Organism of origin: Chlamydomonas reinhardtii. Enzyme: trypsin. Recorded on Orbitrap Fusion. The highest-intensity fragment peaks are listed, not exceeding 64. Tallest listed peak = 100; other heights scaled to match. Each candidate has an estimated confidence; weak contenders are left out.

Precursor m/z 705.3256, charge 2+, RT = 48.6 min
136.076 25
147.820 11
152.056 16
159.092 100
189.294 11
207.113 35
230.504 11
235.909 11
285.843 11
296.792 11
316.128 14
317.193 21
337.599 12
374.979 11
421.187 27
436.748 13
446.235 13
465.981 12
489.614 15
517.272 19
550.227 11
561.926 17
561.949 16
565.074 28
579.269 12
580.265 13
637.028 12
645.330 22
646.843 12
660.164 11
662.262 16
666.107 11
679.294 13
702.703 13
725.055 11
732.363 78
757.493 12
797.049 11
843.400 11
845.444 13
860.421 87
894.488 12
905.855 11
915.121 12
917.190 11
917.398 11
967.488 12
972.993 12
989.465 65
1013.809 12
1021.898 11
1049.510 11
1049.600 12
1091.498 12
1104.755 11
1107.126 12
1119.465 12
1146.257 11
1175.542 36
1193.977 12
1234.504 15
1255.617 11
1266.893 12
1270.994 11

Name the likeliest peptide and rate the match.
AYWEQSQAEAAR
Reliability: 0.99

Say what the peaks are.
317.193 [y3]; 446.235 [y4]; 517.272 [y5]; 645.330 [y6]; 732.363 [y7]; 860.421 [y8]; 989.465 [y9]; 1175.542 [y10]; 421.187 [b3]; 550.227 [b4]; 843.400 [y8-NH3]; 579.269 [y10-H2O++]; 207.113 [a2]; 316.128 [internal WE]; 136.076 [immonium Y]; 159.092 [immonium W]

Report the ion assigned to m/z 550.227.
Ion: b4. m/z: 550.227. Corresponds to the first 4 residues (AYWE), charge 1+.

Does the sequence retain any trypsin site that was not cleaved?
No site was missed.

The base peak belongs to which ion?
The peak at m/z 159.092 is immonium W: the immonium ion of tryptophan.

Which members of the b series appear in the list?
b3 and b4.